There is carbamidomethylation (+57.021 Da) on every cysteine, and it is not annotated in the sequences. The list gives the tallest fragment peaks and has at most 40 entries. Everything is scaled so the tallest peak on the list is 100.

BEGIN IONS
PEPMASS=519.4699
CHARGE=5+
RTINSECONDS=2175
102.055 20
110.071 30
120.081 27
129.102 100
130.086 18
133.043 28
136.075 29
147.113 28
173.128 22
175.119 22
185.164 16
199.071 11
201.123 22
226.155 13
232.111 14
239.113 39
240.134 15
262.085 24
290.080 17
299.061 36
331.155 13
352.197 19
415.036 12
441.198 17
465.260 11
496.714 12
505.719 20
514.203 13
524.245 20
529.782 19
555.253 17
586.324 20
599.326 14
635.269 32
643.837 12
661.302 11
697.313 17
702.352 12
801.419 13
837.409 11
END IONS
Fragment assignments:
102.055 → immonium E
110.071 → immonium H
129.102 → y1-H2O
130.086 → y1-NH3
147.113 → y1
201.123 → y2-NH3
239.113 → b2
352.197 → b3
465.260 → y8(2+)
529.782 → y9(2+)
586.324 → y10(2+)
599.326 → y16(3+)
643.837 → y11(2+)
697.313 → b6
702.352 → y6
801.419 → y7
ID: THLTEDTPKVNADIEKVNQNQAK (confidence 99%)
Mods: none
Molecular formula: C109H181N33O40
Mass error: -0.5 ppm
Intensity explained: 46%
Bonds covered: 11 of 22
Protein match: Sterol-4-alpha-carboxylate 3-dehydrogenase, decarboxylating (NSDHL, Q15738)
Taxon: Homo sapiens
Observed mass: 2592.313 Da

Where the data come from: Sample species: Homo sapiens. Conditions of this sample: method: strong cation exchange fractionation; extract: strong cation exchange peptide fraction; fraction: SCX fraction 5. Digestion of the proteins employed trypsin. MS2 fragmentation method: HCD.